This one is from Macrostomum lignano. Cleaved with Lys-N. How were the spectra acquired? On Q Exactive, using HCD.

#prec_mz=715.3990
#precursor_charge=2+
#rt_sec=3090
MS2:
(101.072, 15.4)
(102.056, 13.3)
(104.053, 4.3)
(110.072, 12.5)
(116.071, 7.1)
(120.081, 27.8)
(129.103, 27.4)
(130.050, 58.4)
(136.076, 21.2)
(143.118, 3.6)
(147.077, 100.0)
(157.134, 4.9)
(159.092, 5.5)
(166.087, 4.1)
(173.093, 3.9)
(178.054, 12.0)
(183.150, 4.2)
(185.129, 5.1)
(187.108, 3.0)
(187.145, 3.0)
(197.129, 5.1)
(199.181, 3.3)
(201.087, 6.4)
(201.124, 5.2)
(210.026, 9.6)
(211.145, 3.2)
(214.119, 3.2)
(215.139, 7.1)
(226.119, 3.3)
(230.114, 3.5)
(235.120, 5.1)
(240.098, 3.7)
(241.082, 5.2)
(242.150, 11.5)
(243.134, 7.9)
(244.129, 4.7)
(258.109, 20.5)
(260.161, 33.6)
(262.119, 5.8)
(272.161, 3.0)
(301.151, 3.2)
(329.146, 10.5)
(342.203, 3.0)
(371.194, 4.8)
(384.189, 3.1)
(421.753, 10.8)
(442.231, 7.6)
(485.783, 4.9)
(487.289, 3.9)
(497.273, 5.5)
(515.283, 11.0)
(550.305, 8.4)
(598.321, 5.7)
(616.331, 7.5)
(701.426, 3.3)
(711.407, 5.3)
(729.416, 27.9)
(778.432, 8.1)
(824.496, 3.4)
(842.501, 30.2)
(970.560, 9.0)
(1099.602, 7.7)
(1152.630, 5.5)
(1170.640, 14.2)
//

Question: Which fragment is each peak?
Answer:
y1 +Q	147.08
y2 +L	260.16
b3 +KGD	301.15
b5 +TI	515.28
b6 +T	616.33
b7 +L	729.42
b8 +I	842.50
b8 2+	421.75
b9 +Q	970.56
b9 2+	485.78
b10 +E	1099.60
b10 2+	550.31
b11 +A	1170.64
y1-NH3	130.05
y2-H2O	242.15
y2-NH3	243.13
y4-H2O	442.23
b4-H2O	384.19
b5-H2O	497.27
b6-H2O	598.32
b7-H2O	711.41
b8-H2O	824.50
b11-H2O	1152.63
a5	487.29
int AL-CO	157.13
int EA-CO	173.09
int AL	185.13
int TI-CO	187.15
int TI-H2O	197.13
int EA	201.09
int TI	215.14
int QE-CO	230.11
int QE-H2O	240.10
int QE	258.11
int QEA	329.15
int IQE	371.19
imm. Q	101.07
imm. E	102.06

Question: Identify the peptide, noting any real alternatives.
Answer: KGDTITLIQEALQ, probability 99%